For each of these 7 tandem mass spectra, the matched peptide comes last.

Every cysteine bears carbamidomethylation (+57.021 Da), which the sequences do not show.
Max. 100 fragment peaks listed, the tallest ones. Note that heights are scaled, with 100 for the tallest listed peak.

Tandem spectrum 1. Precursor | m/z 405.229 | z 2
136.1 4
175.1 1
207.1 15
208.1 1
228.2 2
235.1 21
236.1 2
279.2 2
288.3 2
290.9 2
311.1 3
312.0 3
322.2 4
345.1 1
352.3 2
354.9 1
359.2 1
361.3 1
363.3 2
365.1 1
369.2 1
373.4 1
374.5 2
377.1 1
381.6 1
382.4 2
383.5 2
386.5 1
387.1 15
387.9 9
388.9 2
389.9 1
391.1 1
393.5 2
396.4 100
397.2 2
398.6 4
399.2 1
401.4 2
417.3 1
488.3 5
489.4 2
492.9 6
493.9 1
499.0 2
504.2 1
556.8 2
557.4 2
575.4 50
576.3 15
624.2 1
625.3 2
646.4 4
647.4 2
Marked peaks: 207.1: a2 | 235.1: b2 | 279.2: y5-18^2+ | 322.2: b3 | 396.4: precursor-18^2+ | 488.3: y4 | 489.4: y4 isotope | 575.4: y5 | 576.3: y5 isotope | 646.4: y6 | 647.4: y6 isotope
Peptide call: YASSILR, probability 0.99
Formula: C36H60N10O11
Explained intensity: 69%

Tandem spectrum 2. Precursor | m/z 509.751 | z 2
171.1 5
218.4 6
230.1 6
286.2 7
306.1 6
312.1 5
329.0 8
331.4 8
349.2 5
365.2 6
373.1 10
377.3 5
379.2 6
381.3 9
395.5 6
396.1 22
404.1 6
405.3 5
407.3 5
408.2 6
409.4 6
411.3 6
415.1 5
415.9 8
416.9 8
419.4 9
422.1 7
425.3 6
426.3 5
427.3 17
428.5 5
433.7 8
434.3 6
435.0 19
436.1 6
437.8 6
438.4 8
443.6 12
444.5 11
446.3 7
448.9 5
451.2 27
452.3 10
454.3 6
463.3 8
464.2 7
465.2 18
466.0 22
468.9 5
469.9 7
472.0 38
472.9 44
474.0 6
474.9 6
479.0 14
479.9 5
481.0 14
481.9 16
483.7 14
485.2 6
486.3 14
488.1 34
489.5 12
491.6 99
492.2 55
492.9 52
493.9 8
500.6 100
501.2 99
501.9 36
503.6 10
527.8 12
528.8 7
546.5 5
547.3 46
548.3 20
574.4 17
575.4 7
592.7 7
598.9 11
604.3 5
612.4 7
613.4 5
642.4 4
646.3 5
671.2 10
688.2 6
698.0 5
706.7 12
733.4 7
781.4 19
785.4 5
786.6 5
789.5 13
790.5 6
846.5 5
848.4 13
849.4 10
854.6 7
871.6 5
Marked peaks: 230.1: b2 | 427.3: b4-18 | 485.2: b5-17 | 500.6: precursor-18^2+ | 574.4: y5 | 575.4: y5 isotope | 671.2: b6-17 | 688.2: b6 | 789.5: y7 | 790.5: y7 isotope
Peptide call: DNSQGWIAK, probability 0.95
Formula: C44H67N13O15
Explained intensity: 13%

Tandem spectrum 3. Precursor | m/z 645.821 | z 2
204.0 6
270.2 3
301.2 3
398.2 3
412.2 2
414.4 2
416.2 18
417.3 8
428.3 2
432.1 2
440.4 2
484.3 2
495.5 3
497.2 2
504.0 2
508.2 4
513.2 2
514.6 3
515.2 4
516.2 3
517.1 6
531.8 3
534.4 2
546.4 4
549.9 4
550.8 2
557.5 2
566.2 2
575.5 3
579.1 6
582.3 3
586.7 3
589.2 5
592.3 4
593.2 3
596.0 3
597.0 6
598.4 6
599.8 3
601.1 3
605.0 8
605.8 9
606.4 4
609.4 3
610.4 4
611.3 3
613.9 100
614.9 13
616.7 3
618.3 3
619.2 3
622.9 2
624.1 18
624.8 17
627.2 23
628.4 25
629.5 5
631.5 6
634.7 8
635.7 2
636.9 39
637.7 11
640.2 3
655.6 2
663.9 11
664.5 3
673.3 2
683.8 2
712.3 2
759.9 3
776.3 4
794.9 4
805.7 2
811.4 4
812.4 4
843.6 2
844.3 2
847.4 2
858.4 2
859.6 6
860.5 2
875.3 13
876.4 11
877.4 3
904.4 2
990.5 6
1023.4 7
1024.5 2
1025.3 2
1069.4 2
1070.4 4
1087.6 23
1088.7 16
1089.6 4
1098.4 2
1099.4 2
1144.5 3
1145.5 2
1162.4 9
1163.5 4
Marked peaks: 204.0: y2 | 398.2: y4-18 | 416.2: y4 | 636.9: precursor-18^2+ | 858.4: b8-17 | 875.3: b8 | 990.5: y9 | 1069.4: b10-18 | 1070.4: b10-17 | 1087.6: b10 | 1088.7: b10 isotope | 1162.4: y11 | 1163.5: y11 isotope
Peptide call: KGDLTNM[Oxidation]VPDGK, probability 0.99
Formula: C53H91N15O20S
Explained intensity: 23%

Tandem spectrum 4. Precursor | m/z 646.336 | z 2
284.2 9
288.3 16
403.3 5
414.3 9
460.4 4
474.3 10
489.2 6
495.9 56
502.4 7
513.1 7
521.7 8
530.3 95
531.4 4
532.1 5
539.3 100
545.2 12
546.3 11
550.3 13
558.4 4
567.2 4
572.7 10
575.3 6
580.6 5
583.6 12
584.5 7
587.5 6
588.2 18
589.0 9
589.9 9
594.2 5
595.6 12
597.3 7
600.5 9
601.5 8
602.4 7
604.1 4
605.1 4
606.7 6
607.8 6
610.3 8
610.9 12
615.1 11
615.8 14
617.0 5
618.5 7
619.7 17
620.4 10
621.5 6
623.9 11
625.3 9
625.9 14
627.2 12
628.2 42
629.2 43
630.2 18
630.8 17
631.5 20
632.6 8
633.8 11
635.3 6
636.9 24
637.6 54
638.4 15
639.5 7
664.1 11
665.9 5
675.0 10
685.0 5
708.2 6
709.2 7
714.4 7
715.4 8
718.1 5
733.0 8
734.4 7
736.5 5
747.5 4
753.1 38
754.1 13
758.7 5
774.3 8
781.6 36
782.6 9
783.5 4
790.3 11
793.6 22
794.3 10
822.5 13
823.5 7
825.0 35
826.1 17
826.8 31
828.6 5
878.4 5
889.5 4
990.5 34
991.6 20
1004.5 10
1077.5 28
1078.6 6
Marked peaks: 284.2: b3-18 | 288.3: y2 | 403.3: y3 | 474.3: y4 | 495.9: y9^2+ | 539.3: y10^2+ | 545.2: y5 | 567.2: b6-17 | 589.9: y11^2+ | 637.6: precursor-18^2+ | 747.5: b7 | 822.5: y7 | 823.5: y7 isotope | 889.5: b9 | 990.5: y9 | 991.6: y9 isotope | 1004.5: b10 | 1077.5: y10 | 1078.6: y10 isotope
Peptide call: ITSPANYAADLR, probability 0.99
Formula: C56H90N16O19
Explained intensity: 29%

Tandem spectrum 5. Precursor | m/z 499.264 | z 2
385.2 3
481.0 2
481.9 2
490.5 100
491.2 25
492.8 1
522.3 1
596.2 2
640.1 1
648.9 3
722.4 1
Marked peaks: 385.2: y3 | 490.5: precursor-18^2+ | 491.2: precursor-17^2+
Peptide call: QFEAHPLR, probability 0.90
Formula: C45H68N14O12
Explained intensity: 91%

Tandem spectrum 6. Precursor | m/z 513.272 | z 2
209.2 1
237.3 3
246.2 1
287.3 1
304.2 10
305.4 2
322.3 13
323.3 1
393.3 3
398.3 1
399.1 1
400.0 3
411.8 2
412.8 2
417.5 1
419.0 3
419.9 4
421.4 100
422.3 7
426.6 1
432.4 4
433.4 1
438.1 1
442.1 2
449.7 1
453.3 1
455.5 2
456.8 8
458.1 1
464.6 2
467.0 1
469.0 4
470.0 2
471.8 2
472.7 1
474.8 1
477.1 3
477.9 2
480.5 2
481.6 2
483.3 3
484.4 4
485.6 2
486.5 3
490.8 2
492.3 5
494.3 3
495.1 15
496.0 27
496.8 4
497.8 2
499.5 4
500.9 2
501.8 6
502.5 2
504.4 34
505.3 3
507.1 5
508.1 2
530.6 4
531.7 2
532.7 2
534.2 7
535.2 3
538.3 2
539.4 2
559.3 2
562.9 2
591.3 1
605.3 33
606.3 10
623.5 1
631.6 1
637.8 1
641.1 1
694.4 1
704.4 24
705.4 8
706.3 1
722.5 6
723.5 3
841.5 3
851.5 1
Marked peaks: 304.2: y2 or b3-18 | 322.3: b3 | 393.3: a4 | 421.4: b4 or y7^2+ | 456.8: y8^2+ | 492.3: b5 | 504.4: precursor-18^2+ | 534.2: y4 | 535.2: y4 isotope | 605.3: y5 | 606.3: y5 isotope | 704.4: y6 | 705.4: y6 isotope | 722.5: b7 | 723.5: b7 isotope | 841.5: y7
Peptide call: LAHVATEER, probability 0.99
Formula: C43H72N14O15
Explained intensity: 60%

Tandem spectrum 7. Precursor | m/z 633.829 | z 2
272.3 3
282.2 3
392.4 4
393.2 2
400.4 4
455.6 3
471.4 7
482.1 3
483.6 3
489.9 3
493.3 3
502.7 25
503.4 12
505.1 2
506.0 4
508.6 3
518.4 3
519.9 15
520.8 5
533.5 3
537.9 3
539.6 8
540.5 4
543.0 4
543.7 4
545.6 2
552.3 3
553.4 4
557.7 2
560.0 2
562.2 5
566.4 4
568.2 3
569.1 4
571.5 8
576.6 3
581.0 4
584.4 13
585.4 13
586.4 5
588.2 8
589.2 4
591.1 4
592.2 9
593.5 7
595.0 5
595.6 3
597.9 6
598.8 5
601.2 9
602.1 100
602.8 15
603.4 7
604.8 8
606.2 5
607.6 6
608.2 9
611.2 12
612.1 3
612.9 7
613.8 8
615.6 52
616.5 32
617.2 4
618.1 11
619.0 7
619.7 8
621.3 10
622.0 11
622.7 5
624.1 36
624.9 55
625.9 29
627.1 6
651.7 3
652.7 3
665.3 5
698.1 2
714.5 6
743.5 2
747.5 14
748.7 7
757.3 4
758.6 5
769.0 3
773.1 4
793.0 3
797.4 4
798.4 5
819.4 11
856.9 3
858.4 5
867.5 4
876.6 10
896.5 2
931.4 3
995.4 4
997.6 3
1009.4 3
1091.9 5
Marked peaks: 272.3: y2 | 400.4: y3 | 471.4: y4 | 584.4: y5 | 624.9: precursor-18^2+ | 665.3: b5-18 | 747.5: y6 | 867.5: b7 | 876.6: y7 | 995.4: b8
Peptide call: M[Oxidation]DKEYLAKPR, probability 0.99
Formula: C55H91N15O17S
Explained intensity: 14%

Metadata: Proteins were digested with trypsin. Measured on LTQ Orbitrap Velos (CID). The fragment scans are low resolution (about ±0.5 m/z).